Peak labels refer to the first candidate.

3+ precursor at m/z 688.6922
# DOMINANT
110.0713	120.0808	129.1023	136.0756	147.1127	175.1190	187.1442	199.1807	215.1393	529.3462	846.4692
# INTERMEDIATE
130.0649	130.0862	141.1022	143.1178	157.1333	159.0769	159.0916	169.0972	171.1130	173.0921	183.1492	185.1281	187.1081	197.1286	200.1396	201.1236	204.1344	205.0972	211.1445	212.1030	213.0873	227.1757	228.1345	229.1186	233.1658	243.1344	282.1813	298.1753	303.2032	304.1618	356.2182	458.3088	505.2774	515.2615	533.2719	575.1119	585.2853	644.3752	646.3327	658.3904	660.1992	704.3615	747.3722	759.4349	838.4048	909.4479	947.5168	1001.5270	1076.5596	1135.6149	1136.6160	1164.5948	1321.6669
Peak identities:
| m/z | ion |
|---|---|
| 175.1190 | y1 |
| 458.3088 | y4 |
| 529.3462 | y5 |
| 658.3904 | y6 |
| 759.4349 | y7 |
| 846.4692 | y8 |
| 947.5168 | y9 |
| 1076.5596 | y10 |
| 1321.6669 | y13 |
| 205.0972 | b2 |
| 533.2719 | b6 |
| 515.2615 | b6-H2O |
| 505.2774 | a6 |
| 228.1345 | int AGV |
| 298.1753 | int PLS |
| 585.2853 | int PLSSAE |
| 120.0808 | immonium F |
Best candidate: FGTAGVPLSSAETSTEAGILR
Est. probability: 0.99
Calculated mass: 2063.0535 Da
Mass error: +0.6 ppm
Bond coverage: 11 of 20
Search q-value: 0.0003
Protein match: TIM barrel protein (GQ588_05745, A0A857DIL8)
Species: Dehalobacter restrictus
Order not fixed by the main ion series: F1-G2, T3-V6, P7-L8, S9-A11, G18-L20

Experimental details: Sampled organism(s): Dehalobacter restrictus. The protease used was trypsin. Acquisition details: instrument Orbitrap Exploris 480, fragmentation HCD.